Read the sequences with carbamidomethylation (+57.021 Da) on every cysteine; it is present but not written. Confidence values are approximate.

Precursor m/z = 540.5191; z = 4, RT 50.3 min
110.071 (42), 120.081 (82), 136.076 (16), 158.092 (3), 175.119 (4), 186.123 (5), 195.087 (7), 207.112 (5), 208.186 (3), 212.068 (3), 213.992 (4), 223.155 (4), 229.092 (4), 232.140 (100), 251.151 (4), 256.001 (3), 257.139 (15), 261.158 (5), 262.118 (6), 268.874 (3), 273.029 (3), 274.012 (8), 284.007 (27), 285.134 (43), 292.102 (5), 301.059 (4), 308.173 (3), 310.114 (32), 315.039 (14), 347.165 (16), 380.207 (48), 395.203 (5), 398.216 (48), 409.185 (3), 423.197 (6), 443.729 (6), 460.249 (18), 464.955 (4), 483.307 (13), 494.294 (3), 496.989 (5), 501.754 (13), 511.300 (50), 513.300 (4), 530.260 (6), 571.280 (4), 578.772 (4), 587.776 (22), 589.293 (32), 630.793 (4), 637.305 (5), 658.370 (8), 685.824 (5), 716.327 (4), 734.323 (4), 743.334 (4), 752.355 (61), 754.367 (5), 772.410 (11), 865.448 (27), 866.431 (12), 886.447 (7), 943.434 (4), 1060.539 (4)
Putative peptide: HFILFNNVDGHLYELDGR (confident, 99%)
Mods: none; Formula: C99H143N27O28; Error: -5.7 ppm; Taxon: Homo sapiens; Neutral mass: 2158.047 Da; Order taken from the database: H1-F2
Peak assignments:
ion	m/z
y1	175.119
y2	232.140
y3	347.165
y4	460.249
y5	589.293
y6	752.355
y7	865.448
y8++	501.754
y9++	530.260
y10++	587.776
y11++	637.305
b2	285.134
b3	398.216
b4	511.300
b5	658.370
b6	772.410
b7	886.447
b7++	443.729
y1-NH3	158.092
y5-H2O	571.280
y10-H2O++	578.772
y12-NH3++	685.824
b3-H2O	380.207
a2	257.139
a4	483.307
internal GH	195.087
internal HL-CO	223.155
internal NN	229.092
internal HL	251.151
internal FI	261.158
internal FN	262.118
internal GHL	308.173
internal DGH	310.114
internal VDGH	409.185
internal DGHL	423.197
immonium H	110.071
immonium F	120.081
immonium Y	136.076

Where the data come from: The analysed material came from Homo sapiens. Fragment ions were generated by HCD.